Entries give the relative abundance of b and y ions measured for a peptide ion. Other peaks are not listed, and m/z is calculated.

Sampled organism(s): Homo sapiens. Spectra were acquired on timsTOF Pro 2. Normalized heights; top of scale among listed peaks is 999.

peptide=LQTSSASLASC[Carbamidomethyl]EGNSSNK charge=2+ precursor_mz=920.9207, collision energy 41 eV
1053.4265  999 y10,
735.3268  737 y7,
606.2842  546 y6,
1411.6118  475 y14,
982.3895  462 y9,
859.4520  409 b9,
675.3308  351 b7,
788.4149  298 b8

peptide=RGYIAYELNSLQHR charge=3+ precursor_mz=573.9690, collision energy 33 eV
561.3143  999 b5,
853.4203  757 b7,
754.3954  629 y6,
640.3525  325 y5,
553.3205  233 y4,
490.2773  220 b4,
867.4796  213 y7,
440.2365  205 y3,
427.2138  152 b7²⁺,
312.1779  128 y2,
362.6925  100 b6²⁺,
498.7647  97 y8²⁺,
277.1639  93 y4²⁺,
377.7014  84 y6²⁺,
320.6799  84 y5²⁺,
483.7558  80 b8²⁺,
724.3777  78 b6,
966.5043  72 b8,
434.2434  66 y7²⁺,
773.3940  65 b13²⁺,
782.3994  65 y13²⁺,
377.1932  63 b3,
1167.5793  63 b10,
580.2964  57 y9²⁺,
996.5221  54 y8,
584.2933  52 b10²⁺,
1080.5472  50 b9,
1280.6633  47 b11,
1159.5854  38 y9,
1230.6226  35 y10

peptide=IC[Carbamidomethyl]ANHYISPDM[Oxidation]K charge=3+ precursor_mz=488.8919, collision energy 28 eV
294.1482  999 y2,
409.1751  988 y3,
560.7582  835 y9²⁺,
676.2921  813 y11²⁺,
596.2768  753 y10²⁺,
586.2637  737 b10²⁺,
506.2279  595 y4,
596.2609  513 b5,
869.4073  475 y7,
706.3440  388 y6,
593.2599  333 y5

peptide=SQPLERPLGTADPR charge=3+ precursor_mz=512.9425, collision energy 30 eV
272.1717  999 y2,
661.3647  582 y12²⁺,
826.4418  263 y8,
491.7751  262 y9²⁺,
387.1987  260 y3,
556.2964  233 y10²⁺,
616.3049  226 y6,
555.2773  202 b5,
1150.6215  202 b11,
216.0979  184 b2,
978.5367  166 b9,
711.3784  142 b6,
559.2834  113 y5,
612.8384  50 y11²⁺

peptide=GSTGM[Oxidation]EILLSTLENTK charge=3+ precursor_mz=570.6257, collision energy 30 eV
705.3777  999 y6,
604.3301  936 y5,
704.3736  924 y12²⁺,
692.2920  850 b7,
805.3760  798 b8,
792.4098  712 y7,
905.4938  574 y8,
491.2460  562 y4,
1018.5779  551 y9,
362.2034  436 y3

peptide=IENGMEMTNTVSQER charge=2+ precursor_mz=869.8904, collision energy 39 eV
545.2388  999 b5,
674.2814  822 b6,
934.4589  792 y8,
1065.4994  743 y9,
304.1616  615 y2,
805.3219  615 b7,
519.2521  603 y4,
833.4112  597 y7,
719.3682  573 y6,
1194.5419  329 y10,
1121.4602  292 b10

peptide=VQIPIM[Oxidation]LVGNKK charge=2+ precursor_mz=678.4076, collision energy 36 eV
446.2722  999 y4,
228.1343  883 b2,
545.3406  799 y5,
910.5430  677 b8,
1015.5969  599 y9,
1128.6809  277 y10,
698.3906  97 b6

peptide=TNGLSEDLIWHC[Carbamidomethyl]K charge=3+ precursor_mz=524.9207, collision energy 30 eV
444.2024  999 y3,
743.3657  908 y5,
486.2420  558 y7²⁺,
594.2793  558 y9²⁺,
630.2817  452 y4,
550.7633  441 y8²⁺,
736.3536  414 y12²⁺,
650.8214  391 y10²⁺,
273.1194  306 b3,
856.4498  298 y6,
602.2780  270 b6,
679.3321  241 y11²⁺,
971.4767  222 y7,
1187.5514  213 y9,
1100.5193  211 y8,
307.1435  186 y2,
830.3890  184 b8

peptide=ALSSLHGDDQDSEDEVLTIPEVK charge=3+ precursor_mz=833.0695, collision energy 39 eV
896.4108  999 b9,
570.2518  925 b11²⁺,
781.3839  861 b8,
686.4083  699 y6,
472.2766  694 y4,
800.3239  684 b15²⁺,
799.4924  640 y7,
1027.6034  591 y9,
585.3607  576 y5,
1139.4963  551 b11,
849.8581  532 b16²⁺,
613.7678  492 b12²⁺,
609.3355  477 b6,
1157.0400  404 y21²⁺,
898.5608  350 y8,
1013.4660  138 y18²⁺,
1142.6304  128 y10

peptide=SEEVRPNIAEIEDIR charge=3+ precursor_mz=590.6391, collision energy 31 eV
777.4177  999 y13²⁺,
712.8964  895 y12²⁺,
812.3897  541 b7,
845.4363  516 y7,
406.6985  481 b7²⁺,
463.2405  474 b8²⁺,
403.2299  472 y3,
774.3992  442 y6,
925.4738  442 b8,
645.3566  391 y5,
663.3622  347 y11²⁺,
217.0819  340 b2,
532.2725  335 y4,
288.2030  326 y2,
445.1929  303 b4,
958.5204  287 y8,
1125.5535  282 b10,
798.3992  273 b14²⁺,
601.2940  236 b5,
841.9390  173 y14²⁺,
1169.6161  160 y10,
996.5109  116 b9

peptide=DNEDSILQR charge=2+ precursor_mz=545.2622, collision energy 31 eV
303.1775  999 y2,
416.2616  636 y3,
529.3456  518 y4,
616.3777  228 y5,
731.4046  160 y6,
860.4472  101 y7

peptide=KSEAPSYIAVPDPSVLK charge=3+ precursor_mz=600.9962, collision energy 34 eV
474.2453  999 b9²⁺,
438.7267  943 b8²⁺,
763.3621  865 b7,
601.3450  776 y11²⁺,
947.4833  725 b9,
755.4298  692 y7,
876.4462  659 b8,
600.2988  558 b6,
543.3501  536 y5,
446.2973  474 y4,
658.3770  447 y6,
925.5353  396 y9